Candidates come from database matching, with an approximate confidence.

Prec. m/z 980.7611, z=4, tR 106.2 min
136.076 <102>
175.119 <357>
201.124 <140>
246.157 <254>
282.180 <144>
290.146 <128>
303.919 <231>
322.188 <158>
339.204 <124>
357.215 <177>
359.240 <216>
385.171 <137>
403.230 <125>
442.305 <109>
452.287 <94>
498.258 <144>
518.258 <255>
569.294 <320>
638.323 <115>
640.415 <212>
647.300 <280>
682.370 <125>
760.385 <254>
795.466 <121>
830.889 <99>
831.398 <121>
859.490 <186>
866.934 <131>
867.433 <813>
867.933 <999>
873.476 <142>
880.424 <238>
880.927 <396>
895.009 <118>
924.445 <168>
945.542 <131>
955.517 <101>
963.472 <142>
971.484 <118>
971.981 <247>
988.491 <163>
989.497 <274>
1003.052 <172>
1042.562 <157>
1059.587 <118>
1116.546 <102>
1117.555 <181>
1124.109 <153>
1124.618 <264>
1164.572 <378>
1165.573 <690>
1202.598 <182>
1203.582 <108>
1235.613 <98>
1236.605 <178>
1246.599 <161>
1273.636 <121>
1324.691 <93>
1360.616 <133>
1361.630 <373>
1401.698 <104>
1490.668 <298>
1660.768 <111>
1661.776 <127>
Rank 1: RLPPLPGRPYDLAATVATDLESGGAGAAC[+57.0215]SSNNPALLAR
Confidence in the match: highly likely
Other possibilities: -
PTMs: carbamidomethylation on C29 | Formula: C168H275N51O55S | Monoisotopic mass: 3919.0010 Da | Intensity explained: 23% | Bonds covered: 14 of 38 | Protein: Krueppel-like factor 4 (Klf4, Q60793) | Position in protein: 53-91 | Taxon: Mus musculus | Residues whose order the peaks leave open: R1-V16, S22-A25, G26-A27, S30-N33, P34-L36
Annotated peaks:
136.076 <102> (immonium Y)
175.119 <357> (y1+)
201.124 <140> (unassigned)
246.157 <254> (y2+)
282.180 <144> (PAL internal)
290.146 <128> (unassigned)
303.919 <231> (unassigned)
322.188 <158> (unassigned)
339.204 <124> (unassigned)
357.215 <177> (unassigned)
359.240 <216> (y3+)
385.171 <137> (unassigned)
403.230 <125> (unassigned)
442.305 <109> (unassigned)
452.287 <94> (unassigned)
498.258 <144> (unassigned)
518.258 <255> (unassigned)
569.294 <320> (unassigned)
638.323 <115> (unassigned)
640.415 <212> (y6+)
647.300 <280> (unassigned)
682.370 <125> (unassigned)
760.385 <254> (unassigned)
795.466 <121> (unassigned)
830.889 <99> (unassigned)
831.398 <121> (unassigned)
859.490 <186> (b16++)
866.934 <131> (unassigned)
867.433 <813> (unassigned)
867.933 <999> (unassigned)
873.476 <142> (unassigned)
880.424 <238> (unassigned)
880.927 <396> (unassigned)
895.009 <118> (b17++)
924.445 <168> (unassigned)
945.542 <131> (b18++)
955.517 <101> (unassigned)
963.472 <142> (unassigned)
971.484 <118> (unassigned)
971.981 <247> (unassigned)
988.491 <163> (unassigned)
989.497 <274> (unassigned)
1003.052 <172> (b19++)
1042.562 <157> (y10+)
1059.587 <118> (b20++)
1116.546 <102> (unassigned)
1117.555 <181> (unassigned)
1124.109 <153> (b21++)
1124.618 <264> (b21++ iso1)
1164.572 <378> (unassigned)
1165.573 <690> (unassigned)
1202.598 <182> (y11+)
1203.582 <108> (unassigned)
1235.613 <98> (unassigned)
1236.605 <178> (unassigned)
1246.599 <161> (unassigned)
1273.636 <121> (y12+)
1324.691 <93> (unassigned)
1360.616 <133> (unassigned)
1361.630 <373> (unassigned)
1401.698 <104> (y14+)
1490.668 <298> (unassigned)
1660.768 <111> (unassigned)
1661.776 <127> (unassigned)
Looks chimeric with: LSVGLEDEQDLLEDLDR [z=2] - 201.12 -> b2+, 290.15 -> y2+, 357.22 -> b4+, 403.23 -> y3+, 518.26 -> y4+, 647.30 -> y5+, 760.39 -> y6+, 988.49 -> y8+, 1360.62 -> y11+

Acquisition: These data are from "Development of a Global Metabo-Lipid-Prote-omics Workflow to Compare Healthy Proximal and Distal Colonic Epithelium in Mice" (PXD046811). Taxonomy: Mus musculus. Experimental condition: genotype: wild type; health: healthy. Proteolytic enzyme: trypsin. MS/MS on Q Exactive HF-X, fragmentation by HCD.